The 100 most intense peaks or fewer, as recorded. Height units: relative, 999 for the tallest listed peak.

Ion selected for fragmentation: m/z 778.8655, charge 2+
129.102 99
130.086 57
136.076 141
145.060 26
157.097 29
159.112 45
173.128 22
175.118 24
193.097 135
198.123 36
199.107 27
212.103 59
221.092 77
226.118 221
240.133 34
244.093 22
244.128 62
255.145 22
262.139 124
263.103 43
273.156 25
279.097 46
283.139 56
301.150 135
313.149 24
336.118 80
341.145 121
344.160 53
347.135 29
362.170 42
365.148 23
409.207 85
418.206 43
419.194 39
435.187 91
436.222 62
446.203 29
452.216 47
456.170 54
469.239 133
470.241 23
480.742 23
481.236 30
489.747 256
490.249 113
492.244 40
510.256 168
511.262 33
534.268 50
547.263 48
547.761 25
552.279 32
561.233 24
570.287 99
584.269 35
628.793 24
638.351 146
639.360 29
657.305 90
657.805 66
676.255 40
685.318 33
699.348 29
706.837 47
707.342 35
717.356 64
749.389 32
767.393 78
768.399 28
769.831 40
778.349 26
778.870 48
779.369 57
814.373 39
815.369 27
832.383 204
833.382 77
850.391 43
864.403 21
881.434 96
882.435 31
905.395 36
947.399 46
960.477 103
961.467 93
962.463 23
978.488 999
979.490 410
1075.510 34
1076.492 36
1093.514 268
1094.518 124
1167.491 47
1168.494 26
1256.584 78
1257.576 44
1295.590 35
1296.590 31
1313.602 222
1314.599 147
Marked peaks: 129.102 -> y1-H2O, 130.086 -> y1-NH3, 136.076 -> imm Y, 145.060 -> b2, 157.097 -> internal VG, 193.097 -> internal GY-CO, 212.103 -> internal PN, 221.092 -> internal GY, 226.118 -> b3-H2O, 244.093 -> internal NE, 244.128 -> b3, 262.139 -> y2, 263.103 -> internal FD, 273.156 -> a4, 279.097 -> internal YD, 283.139 -> b4-H2O, 301.150 -> b4, 336.118 -> internal GYD, 341.145 -> internal PNE, 409.207 -> y3, 435.187 -> internal VGYD, 446.203 -> b5-H2O, 456.170 -> internal DPNE, 469.239 -> internal PNEK, 470.241 -> internal PNEK 13C, 480.742 -> y8-H2O^2, 481.236 -> y8-NH3^2, 489.747 -> y8^2, 490.249 -> y8^2 13C, 492.244 -> y4-H2O, 510.256 -> y4, 511.262 -> y4 13C, 547.263 -> y9^2, 547.761 -> y9^2 13C, 561.233 -> b6-H2O, 570.287 -> internal PNEKT, 628.793 -> y10^2, 638.351 -> y5, 639.360 -> y5 13C, 657.305 -> y11^2, 657.805 -> y11^2 13C, 706.837 -> y12^2, 707.342 -> y12^2 13C, 717.356 -> internal PNEKTF, 749.389 -> y6-H2O, 767.393 -> y6, 768.399 -> y6 13C, 864.403 -> y7-NH3, 881.434 -> y7, 882.435 -> y7 13C, 960.477 -> y8-H2O, 961.467 -> y8-NH3, 962.463 -> y8-NH3 13C, 978.488 -> y8, 979.490 -> y8 13C, 1075.510 -> y9-H2O, 1076.492 -> y9-NH3, 1093.514 -> y9, 1094.518 -> y9 13C, 1256.584 -> y10, 1295.590 -> b12, 1296.590 -> b12 13C, 1313.602 -> y11, 1314.599 -> y11 13C
Rank 1: GSVGYDPNEKTFDK
Probability correct: 0.99
Precursor mass error: +0.6 ppm
Bond coverage: 11 of 13
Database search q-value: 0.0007
Cleavage: one end was not made by the enzyme
Stretches of unproven order: G1-S2, D13-K14

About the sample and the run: The peptides result from digestion with trypsin. Spectra were recorded on Orbitrap Fusion Lumos using HCD fragmentation.